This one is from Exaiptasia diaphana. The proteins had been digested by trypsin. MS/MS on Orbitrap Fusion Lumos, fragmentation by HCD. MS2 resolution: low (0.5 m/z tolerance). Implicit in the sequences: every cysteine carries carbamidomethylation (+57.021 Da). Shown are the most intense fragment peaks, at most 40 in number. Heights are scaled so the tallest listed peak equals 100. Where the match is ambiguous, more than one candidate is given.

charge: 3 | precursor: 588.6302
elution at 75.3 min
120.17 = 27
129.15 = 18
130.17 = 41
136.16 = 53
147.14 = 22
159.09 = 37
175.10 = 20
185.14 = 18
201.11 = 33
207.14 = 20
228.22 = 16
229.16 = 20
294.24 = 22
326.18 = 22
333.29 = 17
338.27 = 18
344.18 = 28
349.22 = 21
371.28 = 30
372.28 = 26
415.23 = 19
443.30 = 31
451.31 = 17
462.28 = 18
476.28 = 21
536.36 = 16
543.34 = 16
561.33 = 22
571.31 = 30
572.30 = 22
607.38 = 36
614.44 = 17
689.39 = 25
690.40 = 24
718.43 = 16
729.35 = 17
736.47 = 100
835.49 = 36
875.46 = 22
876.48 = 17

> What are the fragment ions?
mz,ion
147.14,y1+ +K
333.29,y2+ +W
875.46,y6+
349.22,b3+ +AYN
462.28,b4+ +L
129.15,y1-H2O+
415.23,y3-NH3+
207.14,a2+
543.34,b5-H2O+ or y4-H2O+
561.33,y4+ or b5+
689.39,y5+ or b6+
136.16,Y immonium
159.09,W immonium

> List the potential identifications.
AYNLVQEAWQEVWK - 99%

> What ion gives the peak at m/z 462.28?
For m/z 462.28, the assignment is b4+: the first 4 residues (AYNL), charge 1+.

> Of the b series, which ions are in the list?
b3 and b4.

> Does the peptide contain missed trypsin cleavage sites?
No.